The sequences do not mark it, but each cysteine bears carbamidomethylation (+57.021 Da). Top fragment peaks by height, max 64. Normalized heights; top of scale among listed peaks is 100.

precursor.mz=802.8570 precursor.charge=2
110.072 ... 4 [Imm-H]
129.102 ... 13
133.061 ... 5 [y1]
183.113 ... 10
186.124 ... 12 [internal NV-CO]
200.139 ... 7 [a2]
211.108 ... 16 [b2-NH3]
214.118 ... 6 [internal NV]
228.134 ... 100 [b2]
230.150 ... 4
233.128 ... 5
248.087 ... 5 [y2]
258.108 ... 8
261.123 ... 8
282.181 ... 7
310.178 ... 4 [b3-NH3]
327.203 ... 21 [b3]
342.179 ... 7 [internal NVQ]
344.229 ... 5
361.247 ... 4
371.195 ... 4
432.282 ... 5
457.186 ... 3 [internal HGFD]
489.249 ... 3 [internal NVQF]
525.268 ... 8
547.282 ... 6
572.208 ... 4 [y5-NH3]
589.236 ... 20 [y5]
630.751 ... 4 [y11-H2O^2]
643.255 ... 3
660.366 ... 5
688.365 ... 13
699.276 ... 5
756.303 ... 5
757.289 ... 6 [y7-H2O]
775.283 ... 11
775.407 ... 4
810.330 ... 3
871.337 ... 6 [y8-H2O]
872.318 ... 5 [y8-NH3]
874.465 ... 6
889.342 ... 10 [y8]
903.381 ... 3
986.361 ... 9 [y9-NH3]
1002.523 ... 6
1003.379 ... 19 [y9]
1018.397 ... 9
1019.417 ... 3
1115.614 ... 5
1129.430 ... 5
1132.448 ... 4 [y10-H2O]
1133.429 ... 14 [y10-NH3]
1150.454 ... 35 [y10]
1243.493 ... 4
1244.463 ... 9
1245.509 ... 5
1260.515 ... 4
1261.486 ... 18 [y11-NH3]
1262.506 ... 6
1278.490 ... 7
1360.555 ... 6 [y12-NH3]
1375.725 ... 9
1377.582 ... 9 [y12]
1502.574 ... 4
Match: INVQFNNGEHGFDN
Estimated confidence: high, 99%
Competing matches: -
Mods: none; Share of listed intensity explained: 62%; Cleavages seen: 8 of 13; Taxon: Homo sapiens; Residues the ladder does not order: I1-N2, N7-E9, H10-F12

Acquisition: The material is from Homo sapiens. Acquired with HCD fragmentation.